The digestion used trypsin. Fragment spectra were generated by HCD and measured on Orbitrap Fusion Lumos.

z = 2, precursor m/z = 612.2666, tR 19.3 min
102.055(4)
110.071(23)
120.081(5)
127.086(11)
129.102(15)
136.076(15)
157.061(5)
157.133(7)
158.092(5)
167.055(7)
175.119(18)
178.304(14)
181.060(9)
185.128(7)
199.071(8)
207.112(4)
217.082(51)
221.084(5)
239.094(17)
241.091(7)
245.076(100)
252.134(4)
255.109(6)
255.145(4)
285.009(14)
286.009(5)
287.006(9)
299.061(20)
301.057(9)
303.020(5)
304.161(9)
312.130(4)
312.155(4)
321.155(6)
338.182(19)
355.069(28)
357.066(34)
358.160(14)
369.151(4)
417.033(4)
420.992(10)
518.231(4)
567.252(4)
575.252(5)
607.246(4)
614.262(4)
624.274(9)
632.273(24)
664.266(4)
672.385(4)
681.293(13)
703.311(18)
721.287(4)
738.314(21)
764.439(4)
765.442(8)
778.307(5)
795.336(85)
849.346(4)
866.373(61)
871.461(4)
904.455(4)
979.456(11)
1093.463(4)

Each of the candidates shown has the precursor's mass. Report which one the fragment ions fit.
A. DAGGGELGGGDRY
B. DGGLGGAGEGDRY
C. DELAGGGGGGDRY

Final answer: C, DELAGGGGGGDRY. Tally of matched b and y ions: 3 for A, 1 for B and 10 for C.

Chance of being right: 99%
Identified fragments: [(102.055, "imm. E"), (136.076, "imm. Y"), (157.133, "int LA-CO"), (185.128, "int LA"), (217.082, "a2"), (245.076, "b2"), (321.155, "y2-NH3"), (338.182, "y2"), (358.160, "b3"), (567.252, "y5"), (607.246, "y6-NH3"), (624.274, "y6"), (664.266, "y7-NH3"), (681.293, "y7"), (721.287, "y8-NH3"), (738.314, "y8"), (778.307, "y9-NH3"), (795.336, "y9"), (849.346, "y10-NH3"), (866.373, "y10"), (979.456, "y11")]